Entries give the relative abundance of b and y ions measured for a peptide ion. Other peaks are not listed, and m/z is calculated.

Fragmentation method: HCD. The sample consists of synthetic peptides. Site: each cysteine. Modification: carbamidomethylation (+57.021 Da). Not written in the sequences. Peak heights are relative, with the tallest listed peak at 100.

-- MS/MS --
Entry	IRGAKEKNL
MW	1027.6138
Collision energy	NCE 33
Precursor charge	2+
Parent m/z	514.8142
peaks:
132.1019=1.9 <y1+>;
270.1924=0.9 <b2+>;
398.2510=0.7 <b4+>;
449.2669=3.8 <b8++>;
458.2722=100.0 <y8++>;
759.4359=5.3 <y7+>

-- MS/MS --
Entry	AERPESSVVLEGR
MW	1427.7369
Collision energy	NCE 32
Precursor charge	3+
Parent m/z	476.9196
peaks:
175.1190=25.2 <y1+>;
201.0870=3.1 <b2+>;
232.1404=35.9 <y2+>;
237.6372=5.6 <y4++>;
357.1881=8.6 <b3+>;
361.1830=55.3 <y3+>;
379.1774=2.7 <b7++>;
474.2671=100.0 <y4+>;
573.3355=82.9 <y5+>;
583.2834=7.0 <b5+>;
670.3155=7.5 <b6+>;
672.4039=8.7 <y6+>;
757.3475=54.5 <b7+>;
856.4159=61.3 <b8+>;
955.4843=14.3 <b9+>

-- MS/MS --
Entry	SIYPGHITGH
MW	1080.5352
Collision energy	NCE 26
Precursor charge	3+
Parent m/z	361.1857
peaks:
156.0768=100.0 <y1+>;
201.1234=6.1 <b2+>;
213.0982=6.5 <y2+>;
282.6481=7.3 <y5++>;
311.1588=6.3 <y6++>;
314.1459=5.4 <y3+>;
359.6852=39.8 <y7++>;
427.2299=5.3 <y4+>;
441.2169=24.4 <y8++>;
564.2889=3.3 <y5+>;
621.3104=8.0 <y6+>;
718.3631=6.5 <y7+>

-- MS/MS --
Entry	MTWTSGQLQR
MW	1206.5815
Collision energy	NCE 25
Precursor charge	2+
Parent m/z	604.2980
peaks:
175.1190=9.6 <y1+>;
233.0954=30.1 <b2+>;
303.1775=11.1 <y2+>;
416.2616=10.4 <y3+>;
419.1747=8.3 <b3+>;
488.2540=56.5 <y8++>;
520.2224=10.5 <b4+>;
538.7778=11.1 <y9++>;
544.3202=5.1 <y4+>;
601.3416=40.0 <y5+>;
607.2545=1.0 <b5+>;
688.3737=89.6 <y6+>;
789.4213=100.0 <y7+>;
792.3345=1.9 <b7+>;
905.4186=2.2 <b8+>;
975.5007=75.2 <y8+>;
1033.4772=0.9 <b9+>;
1076.5483=17.1 <y9+>

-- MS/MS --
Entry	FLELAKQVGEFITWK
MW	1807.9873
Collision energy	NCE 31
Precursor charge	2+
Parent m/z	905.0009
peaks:
147.1128=27.2 <y1+>;
261.1598=68.6 <b2+>;
333.1921=71.1 <y2+>;
390.2024=100.0 <b3+>;
434.2398=79.3 <y3+>;
503.2864=30.2 <b4+>;
547.3239=22.8 <y4+>;
558.3084=7.3 <b10++>;
574.3235=24.6 <b5+>;
618.3428=17.1 <y10++>;
631.8426=4.4 <b11++>;
653.8613=9.7 <y11++>;
688.3846=1.2 <b12++>;
694.3923=21.4 <y5+>;
702.4185=9.5 <b6+>;
710.4034=17.9 <y12++>;
738.9085=4.9 <b13++>;
774.9247=27.2 <y13++>;
823.4349=12.4 <y6+>;
830.4771=29.0 <b7+>;
831.4667=22.1 <y14++>;
880.4564=61.5 <y7+>;
929.5455=29.2 <b8+>;
979.5247=43.0 <y8+>;
986.5670=5.8 <b9+>;
1107.5834=49.7 <y9+>;
1115.6095=18.1 <b10+>;
1235.6783=48.4 <y10+>;
1262.6780=12.1 <b11+>;
1306.7155=37.1 <y11+>;
1375.7620=11.0 <b12+>;
1419.7994=10.7 <y12+>;
1476.8097=11.2 <b13+>;
1548.8420=9.6 <y13+>

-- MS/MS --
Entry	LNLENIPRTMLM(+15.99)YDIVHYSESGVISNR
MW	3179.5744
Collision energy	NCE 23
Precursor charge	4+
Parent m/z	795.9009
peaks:
175.1190=14.1 <y1+>;
228.1343=100.0 <b2+>;
245.1426=4.9 <y4++>;
341.2183=27.3 <b3+>;
376.1939=14.5 <y3+>;
470.2609=13.0 <b4+>;
489.2780=24.1 <y4+>;
588.3464=5.0 <y5+>;
591.8186=6.1 <b10++>;
645.3679=7.0 <y6+>;
674.3362=5.8 <y12++>;
697.3879=16.8 <b6+>;
730.8782=13.5 <y13++>;
788.3917=17.2 <y14++>;
828.7385=88.6 <y21+++>;
866.4332=29.8 <y22+++>;
904.4475=86.9 <y23+++>;
943.4411=14.9 <y16++>;
947.4617=63.5 <y24+++>;
948.4745=68.3 <y9+>;
964.8138=8.0 <b25+++>;
985.1564=90.2 <y25+++>;
1111.5378=17.5 <y10+>;
1117.0608=8.2 <b18++>;
1248.5967=6.1 <y11+>;
1297.1249=6.5 <b22++>

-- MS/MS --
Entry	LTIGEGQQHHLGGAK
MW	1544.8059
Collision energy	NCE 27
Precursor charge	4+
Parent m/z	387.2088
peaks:
147.1128=8.8 <y1+>;
215.1390=14.8 <b2+>;
218.1499=3.0 <y2+>;
275.1714=4.8 <y3+>;
332.1928=16.0 <y4+>;
344.8493=2.5 <y10+++>;
444.5653=2.8 <y13+++>;
445.2769=12.4 <y5+>;
516.7703=28.4 <y10++>;
581.2916=11.6 <y11++>;
582.3358=14.2 <y6+>;
609.8024=100.0 <y12++>;
666.3444=2.7 <y13++>;
719.3947=12.8 <y7+>;
847.4533=3.0 <y8+>

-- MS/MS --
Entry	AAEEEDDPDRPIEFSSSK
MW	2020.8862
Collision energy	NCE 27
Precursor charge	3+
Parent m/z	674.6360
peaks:
143.0815=51.6 <b2+>;
147.1128=10.6 <y1+>;
234.1448=3.2 <y2+>;
272.1241=20.0 <b3+>;
321.1768=3.1 <y3+>;
401.1667=8.5 <b4+>;
408.2089=4.4 <y4+>;
447.7320=3.4 <y8++>;
525.7825=7.9 <y9++>;
530.2093=3.1 <b5+>;
555.2773=5.8 <y5+>;
631.8224=99.2 <y11++>;
684.3199=9.7 <y6+>;
689.3359=32.8 <y12++>;
746.8494=65.1 <y13++>;
811.3707=70.5 <y14++>;
875.8920=100.0 <y15++>;
894.4567=6.0 <y8+>;
940.4133=94.3 <y16++>;
975.9318=16.6 <y17++>;
1262.6376=3.6 <y11+>

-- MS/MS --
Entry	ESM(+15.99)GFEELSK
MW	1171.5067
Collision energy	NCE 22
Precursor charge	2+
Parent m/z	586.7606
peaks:
147.1128=20.1 <y1+>;
217.0819=7.5 <b2+>;
234.1448=64.6 <y2+>;
347.2289=28.3 <y3+>;
364.1173=6.7 <b3+>;
376.6949=0.5 <y6++>;
421.1388=2.2 <b4+>;
476.2715=41.6 <y4+>;
478.7233=73.2 <y8++>;
568.2072=2.6 <b5+>;
605.3141=100.0 <y5+>;
697.2498=1.2 <b6+>;
752.3825=23.9 <y6+>;
809.4039=79.9 <y7+>;
826.2924=1.1 <b7+>;
939.3764=1.8 <b8+>;
956.4393=10.4 <y8+>;
1026.4084=0.7 <b9+>;
1043.4714=0.7 <y9+>

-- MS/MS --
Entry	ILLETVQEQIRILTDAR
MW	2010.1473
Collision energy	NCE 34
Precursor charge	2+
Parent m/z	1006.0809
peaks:
175.1190=10.3 <y1+>;
227.1754=11.3 <b2+>;
246.1561=100.0 <y2+>;
340.2595=2.9 <b3+>;
361.1830=2.8 <y3+>;
462.2307=1.4 <y4+>;
469.3021=1.4 <b4+>;
543.3250=4.0 <y9++>;
575.3148=3.4 <y5+>;
607.8462=1.1 <y10++>;
688.3988=2.9 <y6+>;
721.4097=1.7 <y12++>;
771.9335=7.3 <y13++>;
892.9969=1.8 <y15++>;
949.5389=1.9 <y16++>;
1323.7631=2.7 <b11+>;
1549.9312=1.2 <b13+>;
1766.0059=53.0 <b15+>

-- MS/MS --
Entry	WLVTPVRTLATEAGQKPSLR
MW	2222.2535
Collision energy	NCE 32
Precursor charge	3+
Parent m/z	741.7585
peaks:
175.1190=6.9 <y1+>;
300.1707=43.2 <b2+>;
393.2350=4.9 <y7++>;
399.2391=8.1 <b3+>;
428.7536=10.5 <y8++>;
472.2878=31.0 <y4+>;
500.2867=2.7 <b4+>;
543.7988=3.4 <y10++>;
600.3828=7.5 <y5+>;
728.4413=2.8 <y6+>;
785.4628=14.3 <y7+>;
813.9680=2.0 <y15++>;
856.4999=13.7 <y8+>;
862.4943=41.9 <y16++>;
913.0181=48.9 <y17++>;
953.5567=7.3 <b8+>;
962.5524=100.0 <y18++>;
968.5362=2.5 <b18++>;
985.5425=7.0 <y9+>;
1019.0944=25.5 <y19++>;
1086.5902=5.4 <y10+>;
1137.6779=2.7 <b10+>;
1157.6273=5.7 <y11+>;
1367.7682=4.9 <b12+>;
1623.8854=3.1 <b15+>

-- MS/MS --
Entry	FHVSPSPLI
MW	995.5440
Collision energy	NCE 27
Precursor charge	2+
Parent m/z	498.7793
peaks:
132.1019=36.5 <y1+>;
245.1860=4.7 <y2+>;
284.6476=1.1 <b5++>;
285.1346=16.5 <b2+>;
328.1635=4.3 <b6++>;
342.2387=25.5 <y3+>;
376.6899=30.4 <b7++>;
384.2030=19.3 <b3+>;
429.2708=0.7 <y4+>;
433.2320=4.3 <b8++>;
471.2350=18.6 <b4+>;
526.3235=1.5 <y5+>;
568.2878=2.2 <b5+>;
613.3555=0.8 <y6+>;
655.3198=100.0 <b6+>;
752.3726=1.7 <b7+>;
865.4567=50.5 <b8+>

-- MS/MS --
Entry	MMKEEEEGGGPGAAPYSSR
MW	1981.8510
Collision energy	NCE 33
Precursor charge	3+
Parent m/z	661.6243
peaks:
175.1190=8.9 <y1+>;
263.0883=3.1 <b2+>;
305.1532=18.6 <y5++>;
340.6718=1.9 <y6++>;
349.1830=5.3 <y3+>;
453.2274=13.5 <y9++>;
512.2463=10.8 <y4+>;
520.2258=4.1 <b4+>;
609.2991=100.0 <y5+>;
649.2684=2.8 <b5+>;
680.3362=39.6 <y6+>;
751.3734=15.6 <y7+>;
808.3948=26.0 <y8+>;
860.8923=3.3 <y17++>;
905.4476=13.1 <y9+>;
1076.5120=4.0 <y12+>;
1078.4180=7.0 <b10+>